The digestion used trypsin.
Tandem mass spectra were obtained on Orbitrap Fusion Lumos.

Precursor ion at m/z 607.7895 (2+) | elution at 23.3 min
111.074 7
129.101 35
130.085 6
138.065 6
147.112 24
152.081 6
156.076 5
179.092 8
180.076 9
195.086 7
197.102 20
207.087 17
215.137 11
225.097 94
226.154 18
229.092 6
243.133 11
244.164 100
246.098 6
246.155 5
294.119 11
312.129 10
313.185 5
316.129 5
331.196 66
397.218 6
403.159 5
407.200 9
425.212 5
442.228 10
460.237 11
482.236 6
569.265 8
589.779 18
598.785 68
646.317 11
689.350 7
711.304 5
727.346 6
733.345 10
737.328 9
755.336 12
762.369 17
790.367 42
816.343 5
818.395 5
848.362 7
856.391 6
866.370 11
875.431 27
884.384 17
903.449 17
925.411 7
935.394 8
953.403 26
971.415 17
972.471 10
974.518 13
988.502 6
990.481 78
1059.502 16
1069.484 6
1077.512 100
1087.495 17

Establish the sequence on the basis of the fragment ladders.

A neutral mass of 1213.564 Da follows from the precursor at m/z 607.7895 with charge 2+.

y series from the C-terminal end, starting value H2O + H+ (19.018):
y1 147.112: +128.094 = K
y2 244.164: +97.052 = P
y3 331.196: +87.032 = S
y4 460.237: +129.041 = E
y5 646.317: +186.080 = W
y6 733.345: +87.028 = S
y7 790.367: +57.022 = G
y8 903.449: +113.082 = L/I
y9 990.481: +87.032 = S
y10 1077.512: +87.031 = S
Last y ion to whole peptide (MH+): 137.06 = H

In the b series, reading runs from the N-terminus and begins at a proton (1.007):
b2 225.097: +224.090 = a gap consistent with H + S
b3 312.129: +87.032 = S
b4 425.212: +113.083 = L/I
b5 482.236: +57.024 = G
b6 569.265: +87.029 = S
b7 755.336: +186.071 = W
b8 884.384: +129.048 = E
b9 971.415: +87.031 = S
Beyond the last b ion, up to the whole peptide (MH+, less water): 225.15 = a gap consistent with K + P

Match = HSSIGSWESPK, mass (calc.) = 1213.573 Da. These steps cannot tell L from I.

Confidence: confident, 99%
Ion assignments:
1077.512 y10
244.164 y2
225.097 b2
990.481 y9
598.785 p-18^2+
331.196 y3
790.367 y7
129.101 y1-18
953.403 b9-18
147.112 y1
197.102 a2
226.154 y2-18
207.087 b2-18
903.449 y8
884.384 b8
971.415 b9
1059.502 y10-18
755.336 b7
460.237 y4
866.370 b8-18
294.119 b3-18
646.317 y5
733.345 y6
972.471 y9-18
312.129 b3
442.228 y4-18
407.200 b4-18
737.328 b7-18
569.265 b6
130.085 y1-17
482.236 b5
856.391 a8
727.346 a7
397.218 a4
425.212 b4
403.159 int. SWE
316.129 int. WE
313.185 y3-18